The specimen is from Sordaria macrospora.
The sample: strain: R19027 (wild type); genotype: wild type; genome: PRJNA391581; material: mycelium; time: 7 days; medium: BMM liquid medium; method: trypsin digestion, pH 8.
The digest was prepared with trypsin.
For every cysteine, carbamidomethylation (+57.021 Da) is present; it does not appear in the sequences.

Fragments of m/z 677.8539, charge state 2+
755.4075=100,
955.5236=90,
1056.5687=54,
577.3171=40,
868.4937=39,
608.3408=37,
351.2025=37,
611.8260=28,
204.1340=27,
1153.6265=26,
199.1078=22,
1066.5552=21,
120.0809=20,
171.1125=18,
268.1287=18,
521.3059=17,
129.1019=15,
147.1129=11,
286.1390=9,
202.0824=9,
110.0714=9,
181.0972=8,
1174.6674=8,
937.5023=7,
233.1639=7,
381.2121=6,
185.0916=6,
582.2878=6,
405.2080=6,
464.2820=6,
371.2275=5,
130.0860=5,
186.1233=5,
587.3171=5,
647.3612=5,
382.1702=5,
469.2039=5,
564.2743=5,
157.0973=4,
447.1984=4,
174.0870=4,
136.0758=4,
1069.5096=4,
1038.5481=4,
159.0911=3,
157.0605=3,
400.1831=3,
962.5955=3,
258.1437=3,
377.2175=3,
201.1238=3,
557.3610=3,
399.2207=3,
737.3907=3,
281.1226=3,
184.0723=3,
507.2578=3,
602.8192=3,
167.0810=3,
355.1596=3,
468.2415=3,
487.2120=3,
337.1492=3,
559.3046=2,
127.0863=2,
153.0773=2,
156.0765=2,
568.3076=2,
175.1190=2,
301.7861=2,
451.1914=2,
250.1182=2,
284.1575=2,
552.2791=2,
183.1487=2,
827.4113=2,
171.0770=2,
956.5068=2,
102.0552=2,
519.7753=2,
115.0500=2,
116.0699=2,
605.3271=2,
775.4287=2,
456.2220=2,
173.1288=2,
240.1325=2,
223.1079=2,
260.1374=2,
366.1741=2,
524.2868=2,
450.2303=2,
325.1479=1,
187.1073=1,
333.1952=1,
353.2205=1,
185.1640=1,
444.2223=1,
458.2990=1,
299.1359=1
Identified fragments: 147.11 = y1 +K, 204.13 = y2 +G, 351.20 = y3 +F, 464.28 = y4 +L, 521.31 = y5 +G, 608.34 = y6 +S, 755.41 = y7 +F, 868.49 = y8 +I, 955.52 = y9 +S, 1056.57 = y10 +T, 1153.63 = y11 +P, 577.32 = y11++, 115.05 = b2 +GG, 202.08 = b3 +S, 299.14 = b4 +P, 400.18 = b5 +T, 487.21 = b6 +S, 129.10 = y1-H2O, 130.09 = y1-NH3, 186.12 = y2-H2O, 187.11 = y2-NH3, 737.39 = y7-H2O, 568.31 = y11-H2O++, 611.83 = y12-H2O++, 184.07 = b3-H2O, 281.12 = b4-H2O, 382.17 = b5-H2O, 469.20 = b6-H2O, 582.29 = b7-H2O, 174.09 = a3, 157.10 = int. SP-CO, 167.08 = int. SP-H2O, 171.11 = int. GL, 173.13 = int. SI-CO, 181.10 = int. PT-H2O, 185.09 = int. SP, 199.11 = int. PT, 201.12 = int. SI, 240.13 = int. SGL-H2O, 258.14 = int. SGL, 268.13 = int. SPT-H2O, 286.14 = int. SPT, 399.22 = int. PTSI, 120.08 = F immonium
Candidate sequences:
- GGSPTSIFSGLFGK | 99%
Modified residues: none | Molecular formula: C62H95N15O19 | Theoretical neutral mass: 1353.6929 Da | Intensity explained: 79% | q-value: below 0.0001 | Species: Sordaria macrospora | Precursor neutral mass: 1353.693 Da | Residues whose order the peaks leave open: none